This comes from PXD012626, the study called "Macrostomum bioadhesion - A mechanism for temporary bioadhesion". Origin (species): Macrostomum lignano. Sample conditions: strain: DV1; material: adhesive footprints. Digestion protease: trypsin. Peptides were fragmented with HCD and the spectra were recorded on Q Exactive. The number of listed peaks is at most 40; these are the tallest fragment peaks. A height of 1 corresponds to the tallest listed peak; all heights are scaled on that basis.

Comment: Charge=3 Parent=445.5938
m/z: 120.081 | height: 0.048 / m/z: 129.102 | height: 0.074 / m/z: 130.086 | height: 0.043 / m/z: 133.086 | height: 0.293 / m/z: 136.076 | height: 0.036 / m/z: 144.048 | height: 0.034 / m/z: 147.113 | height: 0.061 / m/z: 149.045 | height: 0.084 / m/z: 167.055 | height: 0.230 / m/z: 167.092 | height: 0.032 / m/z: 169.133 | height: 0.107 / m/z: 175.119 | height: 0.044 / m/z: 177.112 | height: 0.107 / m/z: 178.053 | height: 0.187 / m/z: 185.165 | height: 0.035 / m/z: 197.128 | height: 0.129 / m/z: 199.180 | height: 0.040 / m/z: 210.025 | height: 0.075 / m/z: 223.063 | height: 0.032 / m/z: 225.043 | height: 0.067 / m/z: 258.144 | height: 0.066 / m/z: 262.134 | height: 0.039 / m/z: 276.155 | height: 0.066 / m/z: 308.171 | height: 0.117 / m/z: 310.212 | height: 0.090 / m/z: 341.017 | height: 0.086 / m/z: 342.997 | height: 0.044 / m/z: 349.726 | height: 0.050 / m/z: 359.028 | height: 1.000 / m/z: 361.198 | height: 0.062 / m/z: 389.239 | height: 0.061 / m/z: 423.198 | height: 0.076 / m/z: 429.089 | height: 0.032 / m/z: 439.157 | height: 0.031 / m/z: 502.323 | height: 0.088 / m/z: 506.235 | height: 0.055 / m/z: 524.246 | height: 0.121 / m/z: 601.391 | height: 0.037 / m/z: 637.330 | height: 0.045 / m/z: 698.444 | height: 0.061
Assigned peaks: 129.102 -> y(1)-H2O; 130.086 -> y(1)-NH3; 147.113 -> y(1); 258.144 -> y(2)-H2O; 276.155 -> y(2); 308.171 -> b(2); 310.212 -> int. IPV; 349.726 -> y(6)²⁺; 389.239 -> y(3); 423.198 -> b(3); 502.323 -> y(4); 506.235 -> b(4)-H2O; 524.246 -> b(4); 601.391 -> y(5); 637.330 -> b(5); 698.444 -> y(6)
Rank 1: (+57.02)-LHDTIPVIIEK - 45% or LH(+57.02)DTIPVIIEK - 25% or something else - 30%
Neutral mass: 1333.760 Da